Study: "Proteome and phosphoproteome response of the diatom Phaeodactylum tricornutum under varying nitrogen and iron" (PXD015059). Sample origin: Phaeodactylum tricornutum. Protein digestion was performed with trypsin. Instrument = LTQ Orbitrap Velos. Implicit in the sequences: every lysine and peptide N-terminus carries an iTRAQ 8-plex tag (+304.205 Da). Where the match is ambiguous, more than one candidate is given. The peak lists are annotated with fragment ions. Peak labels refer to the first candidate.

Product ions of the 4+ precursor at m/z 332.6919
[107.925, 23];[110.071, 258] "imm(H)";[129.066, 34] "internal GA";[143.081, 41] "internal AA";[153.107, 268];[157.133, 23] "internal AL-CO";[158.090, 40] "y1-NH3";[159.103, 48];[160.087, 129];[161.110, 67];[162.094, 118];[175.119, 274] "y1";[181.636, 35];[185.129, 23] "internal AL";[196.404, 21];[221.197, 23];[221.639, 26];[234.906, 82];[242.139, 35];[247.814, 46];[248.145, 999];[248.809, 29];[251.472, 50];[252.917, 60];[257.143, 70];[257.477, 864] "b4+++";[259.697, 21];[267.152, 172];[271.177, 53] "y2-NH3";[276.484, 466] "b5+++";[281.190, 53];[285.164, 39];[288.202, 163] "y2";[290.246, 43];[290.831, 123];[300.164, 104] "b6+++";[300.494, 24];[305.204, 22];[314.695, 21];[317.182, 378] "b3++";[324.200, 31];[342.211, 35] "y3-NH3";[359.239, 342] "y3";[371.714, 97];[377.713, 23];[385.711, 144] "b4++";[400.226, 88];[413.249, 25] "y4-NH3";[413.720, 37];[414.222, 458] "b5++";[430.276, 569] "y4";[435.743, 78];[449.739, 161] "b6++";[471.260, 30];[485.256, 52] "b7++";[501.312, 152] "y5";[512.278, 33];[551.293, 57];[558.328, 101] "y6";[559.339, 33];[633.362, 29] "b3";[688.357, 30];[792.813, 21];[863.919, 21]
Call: GRDHGAAALR 99%
PTMs: only the fixed ones; Monoisotopic mass: 1326.7423 Da; Protein: AAA+ ATPase domain-containing protein (PTTT1_LOCUS62, A0A8J9X0E9); Location: 202-211